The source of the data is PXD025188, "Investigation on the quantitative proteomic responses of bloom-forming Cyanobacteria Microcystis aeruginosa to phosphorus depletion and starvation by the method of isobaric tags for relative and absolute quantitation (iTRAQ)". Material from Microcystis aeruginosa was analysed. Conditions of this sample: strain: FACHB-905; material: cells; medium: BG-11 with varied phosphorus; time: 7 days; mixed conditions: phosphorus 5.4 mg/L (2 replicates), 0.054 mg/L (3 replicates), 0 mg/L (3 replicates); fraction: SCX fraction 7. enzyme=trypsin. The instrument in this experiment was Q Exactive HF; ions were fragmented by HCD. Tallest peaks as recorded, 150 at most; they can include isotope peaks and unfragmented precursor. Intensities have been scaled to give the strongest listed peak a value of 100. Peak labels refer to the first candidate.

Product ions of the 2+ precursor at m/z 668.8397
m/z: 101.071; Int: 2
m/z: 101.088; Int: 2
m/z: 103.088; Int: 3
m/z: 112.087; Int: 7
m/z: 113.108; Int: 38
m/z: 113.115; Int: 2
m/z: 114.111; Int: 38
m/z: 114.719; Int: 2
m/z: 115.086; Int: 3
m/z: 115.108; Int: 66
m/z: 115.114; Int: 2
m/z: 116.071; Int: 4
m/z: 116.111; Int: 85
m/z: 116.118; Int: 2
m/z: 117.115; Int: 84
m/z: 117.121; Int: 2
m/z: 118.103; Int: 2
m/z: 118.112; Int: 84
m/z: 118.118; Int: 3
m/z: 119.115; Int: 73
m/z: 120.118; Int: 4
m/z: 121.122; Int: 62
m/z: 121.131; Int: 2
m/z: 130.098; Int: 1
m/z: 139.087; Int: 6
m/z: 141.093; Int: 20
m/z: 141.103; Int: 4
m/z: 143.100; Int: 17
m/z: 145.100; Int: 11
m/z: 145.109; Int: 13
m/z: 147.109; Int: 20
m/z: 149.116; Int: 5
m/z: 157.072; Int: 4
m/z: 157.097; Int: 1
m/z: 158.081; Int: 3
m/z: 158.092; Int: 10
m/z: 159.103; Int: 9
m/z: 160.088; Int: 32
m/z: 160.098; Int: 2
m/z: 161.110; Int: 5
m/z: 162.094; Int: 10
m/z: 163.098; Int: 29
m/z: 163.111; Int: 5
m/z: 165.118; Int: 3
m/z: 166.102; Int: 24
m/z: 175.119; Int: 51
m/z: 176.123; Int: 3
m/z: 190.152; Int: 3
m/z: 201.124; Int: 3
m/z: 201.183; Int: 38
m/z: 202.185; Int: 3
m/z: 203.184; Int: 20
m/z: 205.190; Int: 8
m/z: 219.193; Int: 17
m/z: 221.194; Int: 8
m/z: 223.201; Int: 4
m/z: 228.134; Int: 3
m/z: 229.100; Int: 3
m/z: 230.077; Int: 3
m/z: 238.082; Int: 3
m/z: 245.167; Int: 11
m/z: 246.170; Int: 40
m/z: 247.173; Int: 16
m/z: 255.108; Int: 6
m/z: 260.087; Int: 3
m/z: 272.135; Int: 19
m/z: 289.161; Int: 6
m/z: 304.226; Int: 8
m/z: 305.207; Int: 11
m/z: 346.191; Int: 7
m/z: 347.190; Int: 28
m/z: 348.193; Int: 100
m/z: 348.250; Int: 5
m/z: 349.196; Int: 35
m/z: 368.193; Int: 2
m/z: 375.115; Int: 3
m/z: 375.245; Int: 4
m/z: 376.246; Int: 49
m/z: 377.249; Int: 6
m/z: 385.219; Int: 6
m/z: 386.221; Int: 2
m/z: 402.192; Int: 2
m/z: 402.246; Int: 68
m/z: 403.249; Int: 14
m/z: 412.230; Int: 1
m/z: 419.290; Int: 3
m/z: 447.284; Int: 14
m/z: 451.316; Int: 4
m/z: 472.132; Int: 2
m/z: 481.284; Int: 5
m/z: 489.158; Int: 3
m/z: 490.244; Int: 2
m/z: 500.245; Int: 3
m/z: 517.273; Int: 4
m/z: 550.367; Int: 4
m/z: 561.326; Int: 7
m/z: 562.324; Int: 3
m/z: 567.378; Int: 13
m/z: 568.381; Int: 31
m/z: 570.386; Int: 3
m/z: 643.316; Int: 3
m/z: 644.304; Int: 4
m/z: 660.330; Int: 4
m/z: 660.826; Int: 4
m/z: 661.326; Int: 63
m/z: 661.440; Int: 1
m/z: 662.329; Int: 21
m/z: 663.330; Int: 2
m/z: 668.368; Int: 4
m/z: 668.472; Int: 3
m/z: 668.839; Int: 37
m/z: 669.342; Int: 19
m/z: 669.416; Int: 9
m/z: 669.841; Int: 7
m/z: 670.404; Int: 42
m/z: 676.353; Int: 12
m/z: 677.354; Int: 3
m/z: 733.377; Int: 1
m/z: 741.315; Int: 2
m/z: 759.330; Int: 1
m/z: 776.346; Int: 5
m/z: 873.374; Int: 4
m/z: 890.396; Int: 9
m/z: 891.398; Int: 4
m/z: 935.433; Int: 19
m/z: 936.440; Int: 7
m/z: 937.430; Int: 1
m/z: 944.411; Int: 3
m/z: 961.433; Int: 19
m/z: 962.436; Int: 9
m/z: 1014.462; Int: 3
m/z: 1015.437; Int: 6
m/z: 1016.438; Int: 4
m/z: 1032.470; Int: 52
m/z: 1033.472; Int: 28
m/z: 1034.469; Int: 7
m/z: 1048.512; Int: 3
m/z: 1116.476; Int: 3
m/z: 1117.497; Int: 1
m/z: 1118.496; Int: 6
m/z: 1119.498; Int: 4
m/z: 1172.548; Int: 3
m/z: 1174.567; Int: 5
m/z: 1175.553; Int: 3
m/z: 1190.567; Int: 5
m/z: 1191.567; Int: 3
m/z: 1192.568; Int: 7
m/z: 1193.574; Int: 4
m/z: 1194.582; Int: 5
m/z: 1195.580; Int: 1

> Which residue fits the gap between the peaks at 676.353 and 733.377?
Taking the difference yields 57.024, in agreement with glycine (G), residue mass 57.021.

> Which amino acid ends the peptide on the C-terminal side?
R, arginine.

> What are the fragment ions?
y1 +R (175.119), y2 +N (289.161), y3 +I (402.246), y4 +D (517.273), y6 +GS (661.326), y7 +D (776.346), y8 +N (890.396), y9 +A (961.433), b1 +[+304.2054]-A (376.246), b2 +A (447.284), b3 +N (561.326), b4 +D (676.353), b5 +G (733.377), b7 +SD (935.433), b8 +I (1048.512), y1-17 (158.092), y2-17 (272.135), y3-17 (385.219), y4-17 (500.245), y6-18 (643.316), y6-17 (644.304), y7-17 (759.330), y8-17 (873.374), y9-17 (944.411), a1 (348.250), a2 (419.290), prec-17(2+) (660.330), prec(2+) (668.839), internal-DGS (260.087), internal-DGSD (375.115), imm R-17 (112.087), reporter (113.108), reporter (113.115), reporter (114.111), reporter (115.108), reporter (115.114), reporter (116.111), reporter (116.118), reporter (117.115), reporter (117.121), reporter (118.103), reporter (118.112), reporter (118.118), reporter (119.115), reporter (120.118), reporter (121.122), y1+i (176.123), b1+i (377.249), y3-17+i (386.221), y3+i (403.249), prec-17(2+)+i (660.826), y6+i (662.329), y6+2i (663.330), prec(2+)+i (669.342), prec(2+)+2i (669.841), b4+i (677.354), y8+i (891.398), b7+i (936.440), y9+i (962.436)

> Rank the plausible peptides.
- [+304.2054]-AANDGSDINR (confidence 99%)

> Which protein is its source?
DUF3143 domain-containing protein (MAE_10070, B0JRS9), residues 62 to 71.

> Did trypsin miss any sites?
Missed cleavages: none.

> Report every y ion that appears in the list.
y1, y2, y3, y4, y6, y7, y8 and y9.